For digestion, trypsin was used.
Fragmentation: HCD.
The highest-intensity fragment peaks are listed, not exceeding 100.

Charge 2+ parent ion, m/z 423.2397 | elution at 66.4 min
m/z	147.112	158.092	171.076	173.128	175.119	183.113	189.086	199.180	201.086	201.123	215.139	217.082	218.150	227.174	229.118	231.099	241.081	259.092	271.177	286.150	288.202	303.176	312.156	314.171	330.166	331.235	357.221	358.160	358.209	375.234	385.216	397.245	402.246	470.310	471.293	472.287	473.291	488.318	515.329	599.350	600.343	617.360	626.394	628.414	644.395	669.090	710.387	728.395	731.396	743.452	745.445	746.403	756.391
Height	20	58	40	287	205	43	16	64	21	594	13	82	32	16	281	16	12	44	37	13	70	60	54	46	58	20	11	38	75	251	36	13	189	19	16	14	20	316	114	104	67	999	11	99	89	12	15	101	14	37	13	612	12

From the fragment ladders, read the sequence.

The precursor, m/z 423.2397 with charge state 2+, has neutral mass 844.465 Da.

y series | from C-terminus | start H2O + H+ (19.018):
y1 175.119: +156.101 = R
y2 288.202: +113.083 = L/I
y3 375.234: +87.032 = S
y4 488.318: +113.084 = L/I
y5 617.360: +129.042 = E
y6 746.403: +129.043 = E
The gap from the last y ion to the whole peptide (MH+) is 99.07, which corresponds to V

Stepping through the b ions from the N-terminus, beginning from a proton (1.007):
b2 229.118: +228.111 = possibly D + L/I, or E + V, or M + P
b3 358.160: +129.042 = E

The match is VEELSLR (calculated mass 844.465 Da). The mass differences alone cannot distinguish L from I.

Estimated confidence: 99%
Assignments:
ion	m/z
y1-NH3	158.09
y1	175.12
a2	201.12
b2	229.12
internal-EE-CO	231.10
internal-EE-H2O	241.08
internal-EE	259.09
y2-NH3	271.18
y2	288.20
a3	330.17
y3-H2O	357.22
b3	358.16
y3-NH3	358.21
y3	375.23
y4-H2O	470.31
y4-NH3	471.29
y4	488.32
y5-H2O	599.35
y5	617.36
y6-H2O	728.40
y6	746.40